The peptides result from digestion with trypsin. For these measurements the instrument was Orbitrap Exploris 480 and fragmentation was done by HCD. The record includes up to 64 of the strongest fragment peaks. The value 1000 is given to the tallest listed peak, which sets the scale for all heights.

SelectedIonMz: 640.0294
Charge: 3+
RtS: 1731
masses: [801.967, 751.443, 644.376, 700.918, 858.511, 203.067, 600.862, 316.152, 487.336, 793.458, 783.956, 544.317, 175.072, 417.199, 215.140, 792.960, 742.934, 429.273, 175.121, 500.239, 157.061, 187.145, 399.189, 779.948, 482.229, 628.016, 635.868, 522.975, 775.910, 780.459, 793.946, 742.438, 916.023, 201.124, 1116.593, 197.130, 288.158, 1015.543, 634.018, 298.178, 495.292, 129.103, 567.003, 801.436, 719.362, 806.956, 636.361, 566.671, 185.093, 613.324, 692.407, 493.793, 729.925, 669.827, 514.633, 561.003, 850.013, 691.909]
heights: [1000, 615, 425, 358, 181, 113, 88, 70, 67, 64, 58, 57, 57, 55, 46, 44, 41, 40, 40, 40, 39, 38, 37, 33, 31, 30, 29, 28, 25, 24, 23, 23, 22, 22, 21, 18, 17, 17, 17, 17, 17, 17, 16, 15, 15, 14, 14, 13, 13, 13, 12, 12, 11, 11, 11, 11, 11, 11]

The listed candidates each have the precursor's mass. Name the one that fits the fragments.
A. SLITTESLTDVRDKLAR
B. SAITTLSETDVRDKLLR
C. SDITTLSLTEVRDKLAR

C; SDITTLSLTEVRDKLAR. A count of matched b and y ions gives 5 for A, 2 for B and 15 for C.

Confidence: 0.99
Peak assignments: 175.07 = a2, 175.12 = y1, 187.15 = internal IT-CO, 197.13 = internal IT-H2O, 201.12 = internal LS, 203.07 = b2, 215.14 = internal IT, 288.16 = a3, 316.15 = b3, 399.19 = b4-H2O, 417.20 = b4, 429.27 = y7++, 487.34 = y4, 493.79 = y8++, 500.24 = b5-H2O, 544.32 = y9++, 600.86 = y10++, 613.32 = b6-H2O, 635.87 = y11-NH3++, 644.38 = y11++, 691.91 = y12-H2O++, 692.41 = y12-NH3++, 700.92 = y12++, 742.44 = y13-H2O++, 742.93 = y13-NH3++, 751.44 = y13++, 792.96 = y14-H2O++, 793.46 = y14-NH3++, 801.97 = y14++, 858.51 = y15++, 916.02 = y16++